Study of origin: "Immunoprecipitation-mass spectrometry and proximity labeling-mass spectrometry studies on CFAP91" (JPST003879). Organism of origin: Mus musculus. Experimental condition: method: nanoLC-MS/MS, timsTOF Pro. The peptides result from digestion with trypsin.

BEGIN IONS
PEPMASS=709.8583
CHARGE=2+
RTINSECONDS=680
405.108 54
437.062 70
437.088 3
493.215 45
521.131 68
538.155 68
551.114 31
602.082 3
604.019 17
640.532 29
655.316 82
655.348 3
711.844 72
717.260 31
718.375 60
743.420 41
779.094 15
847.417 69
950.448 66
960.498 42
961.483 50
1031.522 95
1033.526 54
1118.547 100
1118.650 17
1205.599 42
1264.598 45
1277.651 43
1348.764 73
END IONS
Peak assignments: [(718.375, "y_6"), (847.417, "y_7 +E"), (960.498, "y_8 +L"), (1031.522, "y_9 +A"), (1118.547, "y_10 +S"), (1205.599, "y_11 +S")]
Peptide candidates:
1. AAASSALEDLDLSR - good
Mods: none; Formula: C58H99N17O24; Precursor error: -2.0 ppm; Bonds covered: 6 of 13; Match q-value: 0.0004; Protein match: Protein kintoun (Dnaaf2, Q8BPI1); Protein positions: 4-17; Taxon: Mus musculus; Precursor neutral mass: 1417.702 Da